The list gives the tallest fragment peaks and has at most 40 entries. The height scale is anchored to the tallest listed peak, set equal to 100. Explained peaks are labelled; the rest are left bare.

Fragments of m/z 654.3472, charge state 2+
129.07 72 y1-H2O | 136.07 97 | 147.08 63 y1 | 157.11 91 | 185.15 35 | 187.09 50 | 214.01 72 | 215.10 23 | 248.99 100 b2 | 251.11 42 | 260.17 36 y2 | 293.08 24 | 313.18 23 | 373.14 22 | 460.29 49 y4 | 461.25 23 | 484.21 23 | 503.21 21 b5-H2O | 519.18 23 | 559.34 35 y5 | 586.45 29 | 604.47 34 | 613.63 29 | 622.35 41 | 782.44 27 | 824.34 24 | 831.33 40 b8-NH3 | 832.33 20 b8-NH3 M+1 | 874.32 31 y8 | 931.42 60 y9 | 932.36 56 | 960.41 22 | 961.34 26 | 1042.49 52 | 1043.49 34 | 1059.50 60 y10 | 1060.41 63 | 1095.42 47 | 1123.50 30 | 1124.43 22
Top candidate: TM[Oxidation]QGSEVVTVLK (99%)
PTMs: oxidation on M2; Calculated mass: 1306.6803 Da; Precursor mass error: -0.3 ppm; Bonds covered: 7 of 11; Stretches of unproven order: T1-M2, S5-V7, T9-V10

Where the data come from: The origin of the sample is Xenopus laevis. Experimental condition: material: egg extract; extract: biotinylated H3.3 N-terminal tail peptide pull-down, streptavidin beads. Proteolysis was carried out with trypsin. Acquisition details: instrument Orbitrap Fusion, fragmentation HCD. Fragment masses are of low resolution, good to about 0.5 m/z.